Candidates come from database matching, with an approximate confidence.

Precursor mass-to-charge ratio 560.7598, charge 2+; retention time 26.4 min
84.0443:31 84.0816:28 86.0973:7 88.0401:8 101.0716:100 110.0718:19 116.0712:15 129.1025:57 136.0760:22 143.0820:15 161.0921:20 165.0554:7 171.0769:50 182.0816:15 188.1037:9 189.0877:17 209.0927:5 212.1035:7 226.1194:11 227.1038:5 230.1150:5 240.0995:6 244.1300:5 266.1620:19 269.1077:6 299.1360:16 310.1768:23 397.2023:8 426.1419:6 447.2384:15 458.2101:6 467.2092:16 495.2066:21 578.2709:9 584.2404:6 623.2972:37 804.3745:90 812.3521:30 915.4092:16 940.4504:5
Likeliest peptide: STQPEMHKY
Match confidence: 0.99
Mods: none
Chemical formula: C48H73N13O16S
Calculated mass: 1119.5019 Da
Error: +2.8 ppm
Backbone bonds with an ion: 5 of 8
Taxon: Homo sapiens
Measured neutral mass: 1119.505 Da
Order not shown by the fragments: S1-T2, P4-M6
Ion assignments: imm. E-H2O = 84.0443 | imm. K-NH3 = 84.0816 | imm. Q = 101.0716 | imm. H = 110.0718 | imm. Y = 136.0760 | a(2) = 161.0921 | b(2)-H2O = 171.0769 | y(1) = 182.0816 | b(2) = 189.0877 | internal PE-H2O = 209.0927 | internal TQ-H2O = 212.1035 | internal QP = 226.1194 | internal PE = 227.1038 | internal TQ = 230.1150 | internal HK = 266.1620 | internal MH = 269.1077 | b(3)-H2O = 299.1360 | y(2) = 310.1768 | internal MHK = 397.2023 | y(3) = 447.2384 | y(7)-NH3^2 = 458.2101 | internal PEMH = 495.2066 | internal PEMHK = 623.2972 | y(6) = 804.3745 | y(7)-NH3 = 915.4092

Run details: The sample under study is from Homo sapiens. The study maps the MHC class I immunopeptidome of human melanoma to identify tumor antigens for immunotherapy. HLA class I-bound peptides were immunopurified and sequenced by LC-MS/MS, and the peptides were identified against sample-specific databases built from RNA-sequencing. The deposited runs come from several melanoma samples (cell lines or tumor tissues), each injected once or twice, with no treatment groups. Experimental condition: extract: MHC class I immunoprecipitated peptides. Was there a digestion step? No, the peptides were measured without protease treatment. Recorded on orbitrap.